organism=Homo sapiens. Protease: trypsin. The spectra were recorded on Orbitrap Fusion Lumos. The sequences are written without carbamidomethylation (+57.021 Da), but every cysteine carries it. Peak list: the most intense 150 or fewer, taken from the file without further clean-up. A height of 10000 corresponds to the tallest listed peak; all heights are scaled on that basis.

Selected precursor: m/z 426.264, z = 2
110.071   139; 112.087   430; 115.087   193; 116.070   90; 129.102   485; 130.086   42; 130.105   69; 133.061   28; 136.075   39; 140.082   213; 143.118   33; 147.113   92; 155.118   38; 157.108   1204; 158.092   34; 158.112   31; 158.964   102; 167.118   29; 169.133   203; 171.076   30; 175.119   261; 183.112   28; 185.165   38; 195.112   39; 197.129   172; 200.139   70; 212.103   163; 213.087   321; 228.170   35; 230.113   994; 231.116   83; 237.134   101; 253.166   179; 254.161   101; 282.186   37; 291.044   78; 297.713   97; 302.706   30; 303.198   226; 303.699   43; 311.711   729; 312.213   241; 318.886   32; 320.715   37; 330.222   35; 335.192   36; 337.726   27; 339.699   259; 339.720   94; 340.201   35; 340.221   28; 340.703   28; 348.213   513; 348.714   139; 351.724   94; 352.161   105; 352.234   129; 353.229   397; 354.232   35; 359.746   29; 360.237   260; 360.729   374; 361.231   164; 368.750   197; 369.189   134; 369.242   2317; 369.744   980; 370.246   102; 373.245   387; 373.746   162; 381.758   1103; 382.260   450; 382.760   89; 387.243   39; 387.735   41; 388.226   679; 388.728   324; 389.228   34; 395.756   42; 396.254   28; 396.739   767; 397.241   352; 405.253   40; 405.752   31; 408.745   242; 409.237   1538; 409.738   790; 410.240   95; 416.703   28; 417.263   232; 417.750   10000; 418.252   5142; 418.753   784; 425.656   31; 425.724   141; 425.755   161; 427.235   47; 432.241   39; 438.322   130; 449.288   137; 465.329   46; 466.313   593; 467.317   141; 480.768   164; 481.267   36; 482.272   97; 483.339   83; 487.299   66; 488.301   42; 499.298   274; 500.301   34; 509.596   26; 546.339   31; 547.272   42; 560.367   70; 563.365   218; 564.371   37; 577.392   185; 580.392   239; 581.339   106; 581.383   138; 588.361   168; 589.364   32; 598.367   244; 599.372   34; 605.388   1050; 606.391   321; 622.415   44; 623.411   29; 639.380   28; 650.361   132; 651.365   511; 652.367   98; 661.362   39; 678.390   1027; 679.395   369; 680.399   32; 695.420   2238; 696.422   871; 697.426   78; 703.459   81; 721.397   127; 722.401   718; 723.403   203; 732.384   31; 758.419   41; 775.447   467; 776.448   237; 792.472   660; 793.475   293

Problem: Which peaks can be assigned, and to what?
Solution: parent-NH3++ (417.750) | parent-NH3++ isotope (418.252) | y6 (695.420) | b5-NH3 (605.388) | y6-NH3 (678.390) | y2 (230.113) | y6 isotope (696.422) | parent-NH3++ 2nd isotope (418.753) | b5++ (311.711) | b4 (466.313) | y6++ (348.213) | imm R-NH3 (112.087) | b3 (353.229) | y6-NH3 isotope (679.395) | y2-NH3 (213.087) | b5-NH3 isotope (606.391) | y4 (499.298) | b6++ (360.237) | y6-NH3++ (339.699) | y5 (598.367) | b5++ isotope (312.213) | b5-NH3++ (303.198) | PVIRP internal (563.365) | PV-CO internal (169.133) | PV internal (197.129) | y2-H2O (212.103) | b4 isotope (467.317) | y6++ isotope (348.714) | b4-NH3 (449.288) | y3-NH3 (369.189) | a4 (438.322) | y5-NH3 (581.339) | b2 (254.161) | b2-NH3 (237.134) | y4-NH3 (482.272) | b6-NH3++ (351.724) | y2 isotope (231.116) | y6 2nd isotope (697.426) | b5 (622.415) | b5-NH3++ isotope (303.699) | PVIRP internal isotope (564.371) | y6-NH3++ isotope (340.201) | b3 isotope (354.232) | y5 isotope (599.372) | y4 isotope (500.301) | y6-NH3 2nd isotope (680.399) | b5-H2O++ (302.706) | y6-NH3++ 2nd isotope (340.703) | y1 (133.061)

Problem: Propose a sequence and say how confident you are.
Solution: RPVIRPN
Confidence: almost certain
Lower-ranked matches: n/a

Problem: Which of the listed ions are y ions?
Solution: y1, y2, y4, y5 and y6.

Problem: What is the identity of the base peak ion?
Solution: The peak at m/z 417.750 is the ion parent-NH3++, which here means the whole peptide after loss of ammonia.

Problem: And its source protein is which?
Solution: Dual specificity protein phosphatase 14 (DUSP14, O95147), residues 145 to 151.

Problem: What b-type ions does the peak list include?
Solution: b2, b3, b4, b5 and b6.